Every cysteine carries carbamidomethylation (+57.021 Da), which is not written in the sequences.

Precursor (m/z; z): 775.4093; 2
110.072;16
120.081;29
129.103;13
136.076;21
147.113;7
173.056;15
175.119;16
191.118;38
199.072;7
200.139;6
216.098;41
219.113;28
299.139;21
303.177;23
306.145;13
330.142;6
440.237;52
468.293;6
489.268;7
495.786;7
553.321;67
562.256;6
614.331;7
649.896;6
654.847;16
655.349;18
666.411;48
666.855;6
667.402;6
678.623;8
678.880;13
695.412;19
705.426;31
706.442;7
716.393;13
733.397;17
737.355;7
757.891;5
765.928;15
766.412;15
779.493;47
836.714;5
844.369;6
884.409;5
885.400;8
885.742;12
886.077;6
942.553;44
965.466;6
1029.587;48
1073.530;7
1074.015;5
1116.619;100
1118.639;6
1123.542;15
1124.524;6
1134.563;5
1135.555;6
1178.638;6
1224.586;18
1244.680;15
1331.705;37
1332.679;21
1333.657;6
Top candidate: AFSQSSYLIIHQR (secure, 99%)
Formula: C70H108N20O20
Explained intensity: 62%
Backbone bonds with an ion: 11 of 12
Protein: Zinc finger protein 397 (ZNF397, Q8NF99)
Protein positions: 377-389
Protein's organism: Homo sapiens
Residues whose order the peaks leave open: A1-F2
Matched peaks: y1 (175.12), y2 (303.18), y3 (440.24), y4 (553.32), y5 (666.41), y6 (779.49), y7 (942.55), y8 (1029.59), y9 (1116.62), y10 (1244.68), y11 (1331.71), b2 (219.11), b3 (306.15), b8 (884.41), y10-17^2+ (614.33), a2 (191.12), parent-18^2+ (766.41), internal SQ (216.10), imm. H (110.07), imm. F (120.08), imm. Y (136.08)

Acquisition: Sample organism: Homo sapiens. The sample: strain: U2OS; treatment: hydroxyurea; time: 2 h; extract: His10-SUMO-2 conjugate purification (denaturing). The proteins had been digested by trypsin. Peptide fragmentation: HCD.